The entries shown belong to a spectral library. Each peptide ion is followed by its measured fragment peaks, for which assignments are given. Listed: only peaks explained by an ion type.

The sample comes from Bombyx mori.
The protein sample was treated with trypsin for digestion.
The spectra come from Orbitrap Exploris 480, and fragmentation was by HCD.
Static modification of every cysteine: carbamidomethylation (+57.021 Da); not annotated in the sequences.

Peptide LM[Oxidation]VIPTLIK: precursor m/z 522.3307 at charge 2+
129.103 <0.284> (y1-H2O), 130.087 <0.214> (y1-NH3), 147.113 <0.378> (y1), 197.129 <0.252> (b2-CH4SO), 260.197 <0.165> (y2), 261.128 <0.634> (b2)
294.182 <0.231> (internal IPT-H2O), 296.198 <0.091> (b3-CH4SO), 312.193 <0.292> (internal IPT), 360.196 <0.367> (b3), 373.283 <0.098> (y3), 411.264 <0.053> (internal VIPT)
425.277 <0.211> (internal IPTL), 490.332 <0.116> (precursor-CH4SO^2), 553.372 <0.072> (y5-H2O), 571.383 <1.000> (y5), 671.382 <0.048> (b6), 684.467 <0.309> (y6)
720.469 <0.084> (b7-CH4SO), 783.536 <0.457> (y7), 866.575 <0.076> (y8-CH4SO), 930.573 <0.076> (y8)
Match probability: 99%

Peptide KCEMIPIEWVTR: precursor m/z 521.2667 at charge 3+
158.093 <0.077> (y1-NH3), 159.092 <0.237> (W immonium), 173.129 <0.055> (internal VT-CO), 175.120 <0.358> (y1), 183.150 <0.556> (internal IP-CO), 201.124 <0.061> (internal VT)
211.145 <0.189> (internal IP), 259.140 <0.118> (y2-NH3), 272.648 <0.069> (y4-NH3^2), 276.167 <0.196> (y2), 289.134 <0.056> (b2), 290.080 <0.096> (internal CE)
298.118 <0.053> (internal EW-H2O), 316.130 <0.061> (internal EW), 340.187 <0.120> (internal PIE), 358.210 <0.049> (y3-NH3), 375.236 <0.252> (y3), 418.177 <0.108> (b3)
421.123 <0.200> (internal CEM), 450.752 <0.094> (y7^2), 534.206 <0.063> (internal CEMI), 544.294 <0.037> (y4-NH3), 549.217 <0.320> (b4), 561.316 <0.609> (y4)
634.307 <0.155> (a5), 645.272 <0.036> (b5-NH3), 662.299 <0.796> (b5), 672.348 <0.122> (y5-H2O), 690.359 <1.000> (y5), 759.350 <0.036> (b6)
803.443 <0.267> (y6), 872.438 <0.065> (b7), 900.495 <0.389> (y7)
Match probability: 99%